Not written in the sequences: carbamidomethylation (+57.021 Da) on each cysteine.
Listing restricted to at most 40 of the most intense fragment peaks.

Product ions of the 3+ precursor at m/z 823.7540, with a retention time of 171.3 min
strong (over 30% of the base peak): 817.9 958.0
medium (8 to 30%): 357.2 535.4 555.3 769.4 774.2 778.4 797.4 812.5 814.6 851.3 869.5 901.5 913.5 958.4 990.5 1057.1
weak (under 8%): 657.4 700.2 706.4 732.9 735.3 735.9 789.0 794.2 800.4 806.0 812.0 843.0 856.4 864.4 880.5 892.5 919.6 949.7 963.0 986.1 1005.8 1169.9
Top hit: GKDLESGLLSTQEADGVTIPTPQL (90%)
Modifications: none
Chemical formula: C106H177N27O40
Calculated mass: 2468.2646 Da
Intensity explained: 54%
Bonds covered: 6 of 23
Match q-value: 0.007
Protein match: AprB (aprB, A6YCU6)
Residues: 85-108
Ion assignments:
357.2,y3
555.3,y5
706.4,b14-H2O²⁺
769.4,y7
800.4,b8
817.9,prec-H2O³⁺
851.3,b17²⁺ or y8-NH3
892.5,b18-H2O²⁺
901.5,b18²⁺
913.5,b9
958.0,b19²⁺
1057.1,b21²⁺

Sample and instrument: The biological material was derived from Desulfosarcina variabilis str. Montpellier. The sample: strain: 3be13; material: cell pellet. Protease for the digest: trypsin. Mass spectrometer used: Bruker Daltonics amaZon series. Fragment tolerance: 0.5 m/z.